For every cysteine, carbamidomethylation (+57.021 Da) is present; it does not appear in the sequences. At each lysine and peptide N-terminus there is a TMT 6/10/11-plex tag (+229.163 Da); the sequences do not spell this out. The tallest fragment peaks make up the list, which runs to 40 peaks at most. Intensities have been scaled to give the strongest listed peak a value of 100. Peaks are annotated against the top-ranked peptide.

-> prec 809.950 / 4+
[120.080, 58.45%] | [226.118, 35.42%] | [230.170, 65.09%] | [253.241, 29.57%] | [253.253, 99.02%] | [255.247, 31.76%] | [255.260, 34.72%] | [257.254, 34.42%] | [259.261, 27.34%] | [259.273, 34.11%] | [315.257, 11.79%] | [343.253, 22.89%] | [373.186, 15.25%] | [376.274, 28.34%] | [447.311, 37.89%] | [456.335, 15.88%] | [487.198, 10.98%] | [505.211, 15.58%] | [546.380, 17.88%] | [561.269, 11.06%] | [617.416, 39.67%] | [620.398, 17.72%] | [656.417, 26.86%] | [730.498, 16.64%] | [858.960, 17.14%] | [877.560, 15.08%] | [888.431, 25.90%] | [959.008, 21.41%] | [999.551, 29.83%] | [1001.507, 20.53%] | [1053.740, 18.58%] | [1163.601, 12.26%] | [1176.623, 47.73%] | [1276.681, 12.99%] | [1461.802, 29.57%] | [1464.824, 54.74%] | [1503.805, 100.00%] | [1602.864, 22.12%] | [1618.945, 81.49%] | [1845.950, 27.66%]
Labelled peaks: y1 +K = 376.274 | y2 +A = 447.311 | y3 +V = 546.380 | y4 +A = 617.416 | y5 +L = 730.498 | y6 +F = 877.560 | b6 = 1176.623 | b9 +IVD = 1503.805 | b10 +V = 1602.864 | b11^2 +N = 858.960 | b12 +E = 1845.950 | b13^2 +A = 959.008 | int(PQF) = 373.186 | immonium F = 120.080 | tag ion = 230.170
Possible sequences: {"EVKDMDIVDVNEAFAPQFLAVAK": "99%"}
Formula: C139[13C]12H241N30[15N]3O42S
Monoisotopic mass: 3235.7771 Da
Matched intensity: 42%
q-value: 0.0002
Measured neutral mass: 3235.771 Da

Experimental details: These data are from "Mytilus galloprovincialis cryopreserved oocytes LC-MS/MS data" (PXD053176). Source organism: Mytilus galloprovincialis. The sample: material: oocytes; multiplexed conditions: seawater control, DMSO 1.5 M, ethylene glycol 1.5 M, each cryoprotectant with flash freezing or monitored slow freezing; fraction: 5. Enzyme: trypsin. Acquired on LTQ Orbitrap Elite.